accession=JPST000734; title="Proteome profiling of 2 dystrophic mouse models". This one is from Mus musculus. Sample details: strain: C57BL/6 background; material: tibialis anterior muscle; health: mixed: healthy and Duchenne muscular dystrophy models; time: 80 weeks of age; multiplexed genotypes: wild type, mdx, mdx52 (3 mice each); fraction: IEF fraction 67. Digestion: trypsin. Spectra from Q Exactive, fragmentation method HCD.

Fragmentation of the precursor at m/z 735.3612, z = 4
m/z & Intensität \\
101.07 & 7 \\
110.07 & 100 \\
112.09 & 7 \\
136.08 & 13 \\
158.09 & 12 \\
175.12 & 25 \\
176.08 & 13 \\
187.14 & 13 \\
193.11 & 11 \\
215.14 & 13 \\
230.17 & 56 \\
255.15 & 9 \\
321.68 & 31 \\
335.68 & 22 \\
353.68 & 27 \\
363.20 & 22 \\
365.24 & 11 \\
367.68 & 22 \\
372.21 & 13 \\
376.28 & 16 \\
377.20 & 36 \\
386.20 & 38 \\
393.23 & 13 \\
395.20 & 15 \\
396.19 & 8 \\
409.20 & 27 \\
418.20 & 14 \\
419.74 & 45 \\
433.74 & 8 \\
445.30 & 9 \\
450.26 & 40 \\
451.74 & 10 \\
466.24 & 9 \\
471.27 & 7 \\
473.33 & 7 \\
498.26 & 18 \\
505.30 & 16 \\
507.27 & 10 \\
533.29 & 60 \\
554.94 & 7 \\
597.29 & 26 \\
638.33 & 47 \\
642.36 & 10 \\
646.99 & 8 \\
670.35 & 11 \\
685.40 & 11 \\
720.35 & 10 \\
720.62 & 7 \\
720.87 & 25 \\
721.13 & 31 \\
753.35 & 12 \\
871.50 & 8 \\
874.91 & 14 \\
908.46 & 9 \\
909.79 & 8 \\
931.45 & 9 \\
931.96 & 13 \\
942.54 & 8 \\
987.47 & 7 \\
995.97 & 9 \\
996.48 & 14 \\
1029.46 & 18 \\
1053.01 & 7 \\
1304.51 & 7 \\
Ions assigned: 175.12 is y1 +R | 466.24 is y3 +QY | 638.33 is y5 +TA | 753.35 is y6 +D | 1029.46 is y8 +FE | 1304.51 is y10 +C[+57.0215]D | 874.91 is y12^2+ +SK[+229.1629] | 931.45 is y13^2+ +I | 995.97 is y14^2+ +E | 393.23 is b1 +[+229.1629]-Y | 450.26 is b2 +G | 597.29 is b3 +M[+15.9949] | 367.68 is b4^2+ +H | 418.20 is b5^2+ +T | 158.09 is y1-17 | 987.47 is y14-17^2+ | 533.29 is b3-64 | 670.35 is b4-64 | 409.20 is b5-18^2+ | 365.24 is a1 | 720.35 is internal SK[+229.1629]C[+57.0215]D | 101.07 is imm. Q | 110.07 is imm. H | 112.09 is imm. R-17 | 136.08 is imm. Y | 230.17 is cleaved tag | 931.96 is y13^2+ isotope | 996.48 is y14^2+ isotope
Suggested sequence: [+229.1629]-YGM[+15.9949]HTLEISK[+229.1629]C[+57.0215]DFEDTAQYR - 99%
Formula: C122[13C]8H198N30[15N]2O41S2; Theoretical neutral mass: 2937.4043 Da; Precursor mass error: +3.9 ppm; Explained intensity: 52%; Cleavages seen: 14 of 19; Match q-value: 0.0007; Species: Mus musculus; Observed mass: 2937.416 Da